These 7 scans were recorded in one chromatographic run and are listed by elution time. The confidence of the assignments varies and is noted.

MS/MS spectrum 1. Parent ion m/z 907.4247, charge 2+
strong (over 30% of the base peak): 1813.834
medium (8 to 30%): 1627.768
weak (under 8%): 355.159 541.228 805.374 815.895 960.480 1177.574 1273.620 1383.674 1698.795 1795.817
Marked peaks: y12 at 1273.620, y15 +PEQ at 1627.768, y16 +A at 1698.795, b5 at 541.228, y13-H2O at 1383.674, y15-H2O 2+ at 805.374, precursor at 1813.834, internal PEQ at 355.159
Match: DAPEQPTDDSVAESKPK
Estimated probability: 60%

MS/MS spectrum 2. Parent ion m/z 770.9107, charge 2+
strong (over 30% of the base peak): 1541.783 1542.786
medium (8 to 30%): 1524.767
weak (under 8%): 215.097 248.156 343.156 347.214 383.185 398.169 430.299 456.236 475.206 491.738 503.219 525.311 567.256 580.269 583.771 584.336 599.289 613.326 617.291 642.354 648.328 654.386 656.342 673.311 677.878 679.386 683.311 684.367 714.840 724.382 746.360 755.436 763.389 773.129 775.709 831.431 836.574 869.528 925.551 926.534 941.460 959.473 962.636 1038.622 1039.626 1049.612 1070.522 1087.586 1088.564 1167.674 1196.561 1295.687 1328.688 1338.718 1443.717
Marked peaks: y4 at 430.299, y6 +SH at 654.386, y7 +T at 755.436, y9 +GL at 925.551, y10 +L at 1038.622, y11 +E at 1167.674, y11 2+ at 584.336, b7 at 673.311
Match: STANELGLTSHIIGK
Estimated probability: 90%

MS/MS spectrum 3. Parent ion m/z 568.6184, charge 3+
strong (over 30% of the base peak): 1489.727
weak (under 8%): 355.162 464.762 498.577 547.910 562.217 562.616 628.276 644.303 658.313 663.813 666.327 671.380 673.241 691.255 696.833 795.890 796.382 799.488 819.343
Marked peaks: y6 at 671.380, y7 +K at 799.488, y8 2+ +E at 464.762, y12 2+ at 696.833, y13 +P at 1489.727, y14 2+ +T at 795.890, precursor-H2O 3+ at 562.616, internal PGEYDE at 691.255
Match: LTPGEYDEKPWALGK
Estimated probability: 90%

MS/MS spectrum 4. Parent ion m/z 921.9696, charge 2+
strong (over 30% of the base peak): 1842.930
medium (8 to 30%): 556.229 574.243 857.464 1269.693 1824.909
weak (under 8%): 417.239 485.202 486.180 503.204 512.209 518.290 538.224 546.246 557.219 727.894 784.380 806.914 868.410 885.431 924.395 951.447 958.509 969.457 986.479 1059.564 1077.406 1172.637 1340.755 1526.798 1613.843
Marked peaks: y3 +EIR at 417.239, y4 +T at 518.290, y7 +PEL at 857.464, y8 +T at 958.509, y9 +T at 1059.564, y10 +L at 1172.637, y11 +P at 1269.693, y12 +A at 1340.755, y13 2+ +N at 727.894, y15 2+ +SA at 806.914, b5 at 503.204, b6 +A at 574.243, b8 +PL at 784.380, b9 +T at 885.431, b10 +T at 986.479, b5-H2O at 485.202, b5-NH3 at 486.180, b6-H2O at 556.229, b6-NH3 at 557.219, b9-NH3 at 868.410, b10-NH3 at 969.457, a6 at 546.246, precursor at 1842.930
Match: TESANAPLTTPELTEIR
Estimated probability: 99%

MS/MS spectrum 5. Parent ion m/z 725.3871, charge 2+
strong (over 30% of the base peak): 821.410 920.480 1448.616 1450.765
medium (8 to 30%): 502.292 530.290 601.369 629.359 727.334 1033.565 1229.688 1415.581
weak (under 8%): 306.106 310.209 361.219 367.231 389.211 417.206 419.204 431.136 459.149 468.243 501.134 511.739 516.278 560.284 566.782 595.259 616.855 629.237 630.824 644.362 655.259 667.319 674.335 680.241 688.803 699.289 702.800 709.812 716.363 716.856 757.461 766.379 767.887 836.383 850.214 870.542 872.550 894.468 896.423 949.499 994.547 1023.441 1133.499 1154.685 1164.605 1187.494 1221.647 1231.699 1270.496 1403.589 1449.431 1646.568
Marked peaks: y7 at 821.410, y8 +V at 920.480, y9 +I at 1033.565, y11 +PV at 1229.688, b4 at 417.206, b5 +I at 530.290, b6 +V at 629.359, a6 at 601.369, internal PVI at 310.209, internal GPVI at 367.231
Match: YGPVIVPSLEYGR
Estimated probability: 90%

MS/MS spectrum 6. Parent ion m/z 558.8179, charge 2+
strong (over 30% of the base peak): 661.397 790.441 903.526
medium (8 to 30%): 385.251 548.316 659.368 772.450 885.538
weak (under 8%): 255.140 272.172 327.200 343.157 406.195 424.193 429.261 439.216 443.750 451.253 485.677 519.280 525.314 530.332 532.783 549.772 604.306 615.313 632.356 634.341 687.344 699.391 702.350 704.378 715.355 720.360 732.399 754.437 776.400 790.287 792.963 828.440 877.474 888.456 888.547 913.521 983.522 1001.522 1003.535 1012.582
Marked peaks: y2 +PR at 272.172, y3 +I at 385.251, y4 +Y at 548.316, y5 +L at 661.397, y6 +E at 790.441, y7 +L at 903.526, b3 +NVL at 327.200, b6 +ELY at 732.399, y2-NH3 at 255.140, y7-NH3 2+ at 443.750, b4-NH3 at 439.216, b6-NH3 at 715.355, b7-NH3 at 828.440, internal ELY at 406.195, internal LELY at 519.280
Match: NVLELYIPR
Estimated probability: 99%

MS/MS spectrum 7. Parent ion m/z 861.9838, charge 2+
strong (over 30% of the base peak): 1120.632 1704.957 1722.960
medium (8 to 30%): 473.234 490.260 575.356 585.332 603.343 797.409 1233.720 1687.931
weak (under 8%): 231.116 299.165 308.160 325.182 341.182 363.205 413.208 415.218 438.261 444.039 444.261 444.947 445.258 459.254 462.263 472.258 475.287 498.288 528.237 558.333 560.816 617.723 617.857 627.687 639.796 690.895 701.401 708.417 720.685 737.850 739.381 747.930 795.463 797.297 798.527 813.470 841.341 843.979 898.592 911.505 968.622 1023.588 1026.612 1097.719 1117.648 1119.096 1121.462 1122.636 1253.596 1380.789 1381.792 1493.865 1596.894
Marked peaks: y3 +HEK at 413.208, y4 +D at 528.237, y7 +GLV at 797.409, y9 +LI at 1023.588, y10 +P at 1120.632, y10 2+ at 560.816, y11 +L at 1233.720, y12 +F at 1380.789, y12 2+ at 690.895, y13 +I at 1493.865, b4 at 490.260, b5 +L at 603.343, b7 +PL at 813.470, b3-H2O at 325.182, b4-H2O at 472.258, b4-NH3 at 473.234, b5-H2O at 585.332, b7-H2O at 795.463, precursor at 1722.960, internal TIFL at 475.287, y12 iso1 at 1381.792
Match: QTIFLPLIGLVDHEK
Estimated probability: 99%

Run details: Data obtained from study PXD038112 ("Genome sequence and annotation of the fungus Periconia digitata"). Taxon: Periconia digitata. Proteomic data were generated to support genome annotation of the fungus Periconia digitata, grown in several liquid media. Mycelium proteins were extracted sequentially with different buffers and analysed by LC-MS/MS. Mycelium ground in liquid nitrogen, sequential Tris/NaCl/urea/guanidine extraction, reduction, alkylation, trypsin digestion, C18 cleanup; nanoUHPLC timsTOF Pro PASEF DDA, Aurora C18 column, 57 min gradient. Conditions of this sample: strain: Y3 (CNCM I-4278); material: mycelium. Cleaved with trypsin. The instrument used was timsTOF Pro.